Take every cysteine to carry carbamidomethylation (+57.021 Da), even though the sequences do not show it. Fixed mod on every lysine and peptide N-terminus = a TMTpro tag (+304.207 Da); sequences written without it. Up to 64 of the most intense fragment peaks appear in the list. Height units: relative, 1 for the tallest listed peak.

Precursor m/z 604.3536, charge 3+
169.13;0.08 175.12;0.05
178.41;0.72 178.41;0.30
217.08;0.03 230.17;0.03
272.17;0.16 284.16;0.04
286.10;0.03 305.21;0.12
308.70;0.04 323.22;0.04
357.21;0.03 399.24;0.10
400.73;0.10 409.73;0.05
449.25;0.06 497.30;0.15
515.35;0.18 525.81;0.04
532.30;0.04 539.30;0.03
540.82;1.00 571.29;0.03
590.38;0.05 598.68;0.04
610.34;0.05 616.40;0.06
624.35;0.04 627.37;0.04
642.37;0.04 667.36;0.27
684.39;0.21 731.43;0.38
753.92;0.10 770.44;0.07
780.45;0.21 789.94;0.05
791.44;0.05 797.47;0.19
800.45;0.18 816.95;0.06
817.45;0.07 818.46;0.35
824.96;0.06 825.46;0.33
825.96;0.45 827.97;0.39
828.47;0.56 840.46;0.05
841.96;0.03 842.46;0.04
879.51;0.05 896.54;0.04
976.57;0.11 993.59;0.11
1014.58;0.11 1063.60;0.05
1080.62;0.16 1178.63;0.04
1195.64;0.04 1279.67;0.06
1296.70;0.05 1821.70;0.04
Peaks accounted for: 175.12: y1 | 272.17: y2 | 627.37: y5 | 684.39: y6 | 797.47: y7 | 399.24: y7²⁺ | 896.54: y8 | 993.59: y9 | 497.30: y9²⁺ | 1080.62: y10 | 540.82: y10²⁺ | 1195.64: y11 | 1296.70: y12 | 515.35: b2 | 616.40: b3 | 731.43: b4 | 818.46: b5 | 1014.58: b7 | 770.44: b12²⁺ | 539.30: y4-NH3 | 610.34: y5-NH3 | 667.36: y6-NH3 | 780.45: y7-NH3 | 879.51: y8-NH3 | 976.57: y9-NH3 | 1063.60: y10-NH3 | 532.30: y10-NH3²⁺ | 1178.63: y11-NH3 | 1279.67: y12-NH3 | 800.45: b5-H2O | 598.68: parent-NH3³⁺ | 217.08: TD internal | 284.16: SPV internal | 305.21: tag ion
Best match: PITDSPVLGAQRPR
ID confidence: secure, 99%
Competing matches: nothing close
PTMs: only the fixed ones; Mass error: +0.2 ppm; Explained intensity: 55%; Backbone bonds with an ion: 10 of 13; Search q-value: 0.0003; From protein: Methionine adenosyltransferase 2 subunit beta (MAT2B, Q9NZL9); Neutral mass: 1810.039 Da; Residues whose order the peaks leave open: P1-I2, A10-R12

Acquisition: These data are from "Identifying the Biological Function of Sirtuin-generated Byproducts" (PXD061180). Derived from Homo sapiens. The digesting enzyme was trypsin. The mass spectrometer used was Orbitrap Fusion Lumos, with HCD as the fragmentation method.